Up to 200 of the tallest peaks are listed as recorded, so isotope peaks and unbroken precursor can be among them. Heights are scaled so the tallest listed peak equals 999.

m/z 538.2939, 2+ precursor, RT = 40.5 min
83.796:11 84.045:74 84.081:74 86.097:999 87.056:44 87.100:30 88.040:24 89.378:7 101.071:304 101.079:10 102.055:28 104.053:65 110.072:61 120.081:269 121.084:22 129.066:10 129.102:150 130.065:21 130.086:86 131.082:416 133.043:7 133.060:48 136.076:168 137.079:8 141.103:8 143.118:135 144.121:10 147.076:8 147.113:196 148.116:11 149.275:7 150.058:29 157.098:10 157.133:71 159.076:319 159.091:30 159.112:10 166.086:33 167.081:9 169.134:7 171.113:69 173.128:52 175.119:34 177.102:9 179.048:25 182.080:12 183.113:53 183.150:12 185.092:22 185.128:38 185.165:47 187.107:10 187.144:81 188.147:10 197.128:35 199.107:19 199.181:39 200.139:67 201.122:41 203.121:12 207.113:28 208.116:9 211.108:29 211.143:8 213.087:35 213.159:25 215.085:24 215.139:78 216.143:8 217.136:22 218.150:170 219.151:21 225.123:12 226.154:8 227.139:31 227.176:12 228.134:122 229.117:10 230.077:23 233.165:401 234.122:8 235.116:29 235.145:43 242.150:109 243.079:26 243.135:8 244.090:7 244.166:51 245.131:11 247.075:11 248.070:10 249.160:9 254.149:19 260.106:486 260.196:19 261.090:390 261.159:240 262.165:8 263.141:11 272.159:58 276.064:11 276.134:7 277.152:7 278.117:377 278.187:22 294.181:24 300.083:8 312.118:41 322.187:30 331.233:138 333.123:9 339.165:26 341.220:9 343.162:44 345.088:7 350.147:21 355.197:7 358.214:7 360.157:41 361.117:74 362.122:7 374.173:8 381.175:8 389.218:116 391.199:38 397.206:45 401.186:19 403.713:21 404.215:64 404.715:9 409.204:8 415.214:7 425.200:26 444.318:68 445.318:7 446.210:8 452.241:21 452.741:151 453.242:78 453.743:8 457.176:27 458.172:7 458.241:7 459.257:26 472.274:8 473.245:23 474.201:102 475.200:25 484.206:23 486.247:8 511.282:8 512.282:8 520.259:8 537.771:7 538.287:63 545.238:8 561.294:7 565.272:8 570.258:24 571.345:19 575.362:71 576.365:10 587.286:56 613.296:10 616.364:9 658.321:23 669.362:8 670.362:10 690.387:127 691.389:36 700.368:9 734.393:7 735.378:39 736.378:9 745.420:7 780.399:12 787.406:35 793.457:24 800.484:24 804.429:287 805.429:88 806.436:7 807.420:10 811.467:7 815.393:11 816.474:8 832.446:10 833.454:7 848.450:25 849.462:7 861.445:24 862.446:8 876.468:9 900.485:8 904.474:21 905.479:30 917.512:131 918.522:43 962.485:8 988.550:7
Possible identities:
1. SALNDMLIAK: 99%
Chemical formula: C46H82N12O15S; Theoretical neutral mass: 1074.5743 Da; Error: -1.0 ppm; Explained intensity: 40%; Backbone bonds with an ion: 9 of 9; From protein: Coatomer subunit beta (PSYICH_LOCUS3180, A0A9P0CI17); Protein positions: 635-644; Taxon: Psylliodes chrysocephalus; Observed mass: 1074.573 Da; Residues whose order the peaks leave open: none
Marked peaks: 147.113 y1; 218.150 y2; 331.233 y3; 444.318 y4; 575.362 y5; 690.387 y6; 804.429 y7; 917.512 y8; 459.257 y8++; 988.550 y9; 159.076 b2; 272.159 b3; 129.102 y1-H2O; 130.086 y1-NH3; 200.139 y2-H2O; 201.122 y2-NH3; 787.406 y7-NH3; 900.485 y8-NH3; 254.149 b3-H2O; 484.206 b5-NH3; 131.082 a2; 244.166 a3; 343.162 internal LND; 358.214 internal MLI; 360.157 internal DML; 361.117 internal NDM; 473.245 internal DMLI; 474.201 internal LNDM; 84.081 immonium K-NH3; 86.097 immonium L/I; 87.056 immonium N; 88.040 immonium D; 104.053 immonium M; 87.100 immonium L/I M+1; 148.116 y1 M+1; 362.122 internal NDM M+1; 445.318 y4 M+1; 576.365 y5 M+1; 691.389 y6 M+1; 805.429 y7 M+1; 806.436 y7 M+2; 918.522 y8 M+1

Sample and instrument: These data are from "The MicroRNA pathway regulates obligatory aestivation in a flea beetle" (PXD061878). The sample analysed here came from Psylliodes chrysocephalus. Sample conditions: material: whole body, adult females (pool of 4). The proteins were cleaved with trypsin. Fragmentation: HCD; instrument: Q Exactive.